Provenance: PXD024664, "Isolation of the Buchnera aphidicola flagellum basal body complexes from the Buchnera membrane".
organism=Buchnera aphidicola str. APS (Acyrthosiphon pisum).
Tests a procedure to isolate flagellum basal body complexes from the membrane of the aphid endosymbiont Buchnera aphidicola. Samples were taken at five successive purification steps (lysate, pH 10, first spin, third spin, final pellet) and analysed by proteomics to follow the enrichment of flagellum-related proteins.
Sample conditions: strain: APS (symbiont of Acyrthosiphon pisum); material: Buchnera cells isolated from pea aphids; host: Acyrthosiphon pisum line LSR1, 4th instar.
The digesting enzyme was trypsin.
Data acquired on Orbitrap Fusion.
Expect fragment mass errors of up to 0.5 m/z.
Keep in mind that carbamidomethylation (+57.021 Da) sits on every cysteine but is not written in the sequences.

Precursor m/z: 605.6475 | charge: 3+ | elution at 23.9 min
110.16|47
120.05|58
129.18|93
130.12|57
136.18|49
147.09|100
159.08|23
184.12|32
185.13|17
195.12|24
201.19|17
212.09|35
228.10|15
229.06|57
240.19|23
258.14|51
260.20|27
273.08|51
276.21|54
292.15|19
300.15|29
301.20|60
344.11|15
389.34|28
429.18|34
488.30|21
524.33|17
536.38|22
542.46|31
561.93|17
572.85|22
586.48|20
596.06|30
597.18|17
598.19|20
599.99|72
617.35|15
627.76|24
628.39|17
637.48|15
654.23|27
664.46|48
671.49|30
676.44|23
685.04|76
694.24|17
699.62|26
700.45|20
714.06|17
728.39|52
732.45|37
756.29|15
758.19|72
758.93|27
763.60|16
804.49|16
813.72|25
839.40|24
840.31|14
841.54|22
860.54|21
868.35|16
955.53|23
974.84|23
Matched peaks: 147.09 [y1] | 276.21 [y2] | 389.34 [y3] | 617.35 [y5] | 732.45 [y6] | 860.54 [y7] | 572.85 [y10++] | 637.48 [y11++] | 694.24 [y12++] | 758.19 [y14++] | 839.40 [y15++] | 301.20 [b2] | 429.18 [b4] | 671.49 [b6] | 728.39 [b7] | 841.54 [b8] | 955.53 [b9] | 542.46 [b10++] | 664.46 [b12++] | 714.06 [b13++] | 129.18 [y1-H2O] | 524.33 [b5-H2O] | 110.16 [Imm-H] | 136.18 [Imm-Y]
Candidates, best first: {"HYGALEGLNKDEVIEK": 0.99}
Modified residues: none
Theoretical neutral mass: 1813.9210 Da
Mass error: -0.2 ppm
Backbone bonds with an ion: 14 of 15
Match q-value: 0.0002
From protein: 2,3-bisphosphoglycerate-dependent phosphoglycerate mutase (gpmA, P57390)
Position in protein: 91-106
Observed mass: 1813.921 Da
Order not shown by the fragments: G3-A4